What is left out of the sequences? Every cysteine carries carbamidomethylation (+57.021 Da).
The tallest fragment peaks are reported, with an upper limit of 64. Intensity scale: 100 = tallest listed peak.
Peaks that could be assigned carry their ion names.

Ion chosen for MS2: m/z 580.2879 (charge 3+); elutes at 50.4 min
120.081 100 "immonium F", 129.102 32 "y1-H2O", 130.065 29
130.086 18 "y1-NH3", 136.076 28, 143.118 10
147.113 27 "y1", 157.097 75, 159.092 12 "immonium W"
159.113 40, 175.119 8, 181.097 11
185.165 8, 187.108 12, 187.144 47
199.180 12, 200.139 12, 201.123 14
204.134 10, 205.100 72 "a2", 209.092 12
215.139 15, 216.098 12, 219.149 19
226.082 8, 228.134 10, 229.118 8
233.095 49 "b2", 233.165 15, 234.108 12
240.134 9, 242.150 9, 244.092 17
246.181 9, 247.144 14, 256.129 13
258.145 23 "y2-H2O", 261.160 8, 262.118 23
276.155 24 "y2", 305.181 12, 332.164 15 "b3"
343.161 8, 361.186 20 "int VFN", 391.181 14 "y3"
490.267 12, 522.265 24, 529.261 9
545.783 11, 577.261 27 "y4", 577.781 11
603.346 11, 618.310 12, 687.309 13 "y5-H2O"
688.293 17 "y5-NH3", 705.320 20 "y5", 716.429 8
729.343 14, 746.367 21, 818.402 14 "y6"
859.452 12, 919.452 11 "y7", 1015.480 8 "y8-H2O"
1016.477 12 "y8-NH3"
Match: TMVFNINTLQWDEK (prob. 0.99)
Mods: none
Precursor mass error: +1.3 ppm
Cleavages seen: 9 of 13
Protein match: Glycerol kinase (glpK, B6ER09)
Protein positions: 190-203
Species: Aliivibrio salmonicida
Precursor neutral mass: 1737.842 Da
Residues the ladder does not order: T1-M2, F4-N7

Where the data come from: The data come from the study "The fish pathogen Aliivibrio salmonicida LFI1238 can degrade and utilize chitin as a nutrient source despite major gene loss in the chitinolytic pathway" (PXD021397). The sample was sourced from Aliivibrio salmonicida LFI1238. Recorded for this sample: strain: LFI1238; medium: minimal medium with 1% beta-chitin as sole carbon source; time: mid-exponential phase. Digestion enzyme: trypsin. Mass spectrometer Q Exactive, fragmentation HCD.